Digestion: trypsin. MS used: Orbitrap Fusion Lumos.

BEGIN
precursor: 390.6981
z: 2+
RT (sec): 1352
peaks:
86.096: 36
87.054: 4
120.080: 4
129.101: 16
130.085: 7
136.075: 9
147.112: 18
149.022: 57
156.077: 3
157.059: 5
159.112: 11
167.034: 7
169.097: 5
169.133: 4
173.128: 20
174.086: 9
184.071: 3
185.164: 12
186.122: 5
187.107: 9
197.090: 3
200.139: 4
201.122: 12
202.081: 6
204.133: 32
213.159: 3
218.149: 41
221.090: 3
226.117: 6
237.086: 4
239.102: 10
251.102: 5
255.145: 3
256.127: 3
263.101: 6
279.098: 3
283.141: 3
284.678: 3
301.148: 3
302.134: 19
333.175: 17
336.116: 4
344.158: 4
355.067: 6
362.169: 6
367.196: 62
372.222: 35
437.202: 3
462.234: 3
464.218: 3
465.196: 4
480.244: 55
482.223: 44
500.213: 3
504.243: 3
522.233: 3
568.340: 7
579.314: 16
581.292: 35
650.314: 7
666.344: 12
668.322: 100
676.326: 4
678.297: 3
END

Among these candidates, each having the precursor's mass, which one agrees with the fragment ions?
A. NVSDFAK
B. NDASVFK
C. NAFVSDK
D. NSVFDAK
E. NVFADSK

NSVFDAK (D). Match counts for b and y ions: 5 for A, 2 for B, 2 for C, 8 for D and 2 for E.

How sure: 0.99
Ions assigned: 147.112: y1 +K, 218.149: y2 +A, 333.175: y3 +D, 480.244: y4 +F, 579.314: y5 +V, 666.344: y6 +S, 202.081: b2 +NS, 301.148: b3 +V, 129.101: y1-H2O, 130.085: y1-NH3, 200.139: y2-H2O, 201.122: y2-NH3, 462.234: y4-H2O, 184.071: b2-H2O, 283.141: b3-H2O, 87.054: a1, 174.086: a2, 362.169: internal VFD, 120.080: imm. F